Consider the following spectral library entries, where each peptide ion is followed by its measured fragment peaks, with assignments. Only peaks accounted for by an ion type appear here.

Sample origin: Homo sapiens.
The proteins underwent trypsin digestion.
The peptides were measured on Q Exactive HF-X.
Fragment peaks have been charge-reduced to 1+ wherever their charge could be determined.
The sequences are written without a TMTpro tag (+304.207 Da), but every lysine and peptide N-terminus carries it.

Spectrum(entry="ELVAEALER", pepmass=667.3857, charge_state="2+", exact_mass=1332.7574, peakList=[(112.087, 9, "imm R-NH3"), (157.108, 4, "y1-H2O"), (158.093, 12, "y1-NH3"), (175.119, 100, "y1"), (272.123, 12, "internal-AEA"), (287.135, 10, "y2-NH3"), (304.162, 6, "y2"), (305.214, 35, "whole tag"), (371.192, 4, "internal-VAEA"), (385.205, 7, "internal-AEAL"), (400.219, 7, "y3-NH3"), (406.262, 9, "a1"), (417.245, 7, "y3"), (434.257, 28, "b1"), (471.256, 4, "y4-NH3"), (488.283, 58, "y4"), (547.341, 27, "b2"), (617.326, 4, "y5"), (646.410, 30, "b3"), (688.363, 12, "y6"), (717.448, 23, "b4"), (787.431, 10, "y7"), (846.491, 26, "b5"), (900.515, 37, "y8"), (917.527, 24, "b6")])
Est. probability: 0.99

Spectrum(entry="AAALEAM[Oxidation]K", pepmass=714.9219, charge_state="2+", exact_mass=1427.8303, peakList=[(305.214, 67, "whole tag"), (348.256, 43, "a1"), (376.251, 90, "b1"), (419.295, 14, "a2"), (447.289, 71, "b2"), (451.320, 78, "y1"), (490.332, 14, "a3"), (518.327, 100, "b3"), (534.358, 44, "y2-CH4SO"), (598.357, 12, "y2"), (603.417, 12, "a4"), (605.395, 57, "y3-CH4SO"), (631.411, 73, "b4"), (669.394, 17, "y3"), (732.459, 21, "a5"), (734.438, 37, "y4-CH4SO"), (760.454, 97, "b5"), (798.436, 13, "y4"), (831.492, 68, "b6"), (847.522, 32, "y5-CH4SO"), (914.527, 23, "b7-CH4SO"), (918.558, 25, "y6-CH4SO"), (989.596, 29, "y7-CH4SO"), (1053.595, 11, "y7")])
Est. probability: 0.99

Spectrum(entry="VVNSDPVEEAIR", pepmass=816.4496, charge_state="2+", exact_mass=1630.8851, peakList=[(158.092, 6, "y1-NH3"), (175.119, 41, "y1"), (271.177, 4, "y2-NH3"), (288.203, 4, "y2"), (305.214, 23, "whole tag"), (326.171, 7, "internal-PVE"), (330.130, 5, "internal-EEA"), (359.240, 20, "y3"), (376.288, 17, "a1"), (404.283, 39, "b1"), (455.214, 7, "internal-PVEE"), (488.283, 20, "y4"), (503.352, 15, "b2"), (526.251, 12, "internal-PVEEA"), (617.394, 6, "b3"), (704.426, 4, "b4"), (796.423, 4, "y7-NH3"), (813.447, 100, "y7"), (819.454, 51, "b5"), (1015.503, 5, "y9"), (1015.578, 3, "b7"), (1112.524, 3, "y10-NH3"), (1129.548, 9, "y10")])
Est. probability: 0.99